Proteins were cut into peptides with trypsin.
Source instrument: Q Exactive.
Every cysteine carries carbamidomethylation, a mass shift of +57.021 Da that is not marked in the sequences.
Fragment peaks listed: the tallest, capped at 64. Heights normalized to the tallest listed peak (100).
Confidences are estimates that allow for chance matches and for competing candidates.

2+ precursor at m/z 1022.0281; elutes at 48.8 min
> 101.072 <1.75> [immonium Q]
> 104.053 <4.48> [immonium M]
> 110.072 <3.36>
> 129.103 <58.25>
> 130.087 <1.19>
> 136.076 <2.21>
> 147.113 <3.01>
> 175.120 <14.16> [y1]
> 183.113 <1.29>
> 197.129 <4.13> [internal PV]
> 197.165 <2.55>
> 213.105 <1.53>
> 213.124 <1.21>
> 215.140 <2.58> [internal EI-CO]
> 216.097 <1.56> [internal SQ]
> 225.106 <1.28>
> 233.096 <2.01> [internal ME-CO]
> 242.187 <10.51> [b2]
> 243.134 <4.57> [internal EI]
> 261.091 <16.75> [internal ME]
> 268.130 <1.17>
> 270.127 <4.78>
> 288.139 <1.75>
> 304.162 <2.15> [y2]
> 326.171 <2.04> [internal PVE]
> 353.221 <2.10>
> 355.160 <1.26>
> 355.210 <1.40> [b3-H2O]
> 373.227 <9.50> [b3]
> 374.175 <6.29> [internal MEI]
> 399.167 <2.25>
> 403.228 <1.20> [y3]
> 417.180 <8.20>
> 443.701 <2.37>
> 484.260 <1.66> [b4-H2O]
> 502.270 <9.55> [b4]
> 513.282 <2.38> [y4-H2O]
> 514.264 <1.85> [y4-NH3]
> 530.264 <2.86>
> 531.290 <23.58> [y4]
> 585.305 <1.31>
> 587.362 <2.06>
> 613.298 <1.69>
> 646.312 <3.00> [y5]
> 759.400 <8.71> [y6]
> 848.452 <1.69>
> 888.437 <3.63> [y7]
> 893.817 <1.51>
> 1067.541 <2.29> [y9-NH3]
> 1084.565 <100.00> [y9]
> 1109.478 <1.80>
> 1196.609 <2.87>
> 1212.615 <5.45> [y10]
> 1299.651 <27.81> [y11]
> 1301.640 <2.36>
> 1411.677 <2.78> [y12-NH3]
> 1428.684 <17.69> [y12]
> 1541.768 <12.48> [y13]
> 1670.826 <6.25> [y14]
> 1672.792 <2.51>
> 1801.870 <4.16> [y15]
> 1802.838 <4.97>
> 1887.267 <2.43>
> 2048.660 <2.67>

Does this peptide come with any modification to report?
The answer is no.

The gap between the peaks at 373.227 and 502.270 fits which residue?
Between the peaks lies a gap of 129.043, matching glutamate (E), for which the residue mass is 129.043.

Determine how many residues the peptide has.
The peptide has 17 residues.

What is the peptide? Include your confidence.
LKMEIESQPVELDQVER
Confidence in the match: 99%
Close rivals: none close

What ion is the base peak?
mz=1084.565; ion=y9; description=the last 9 residues (PVELDQVER), charge 1+

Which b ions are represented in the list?
b2, b3 and b4.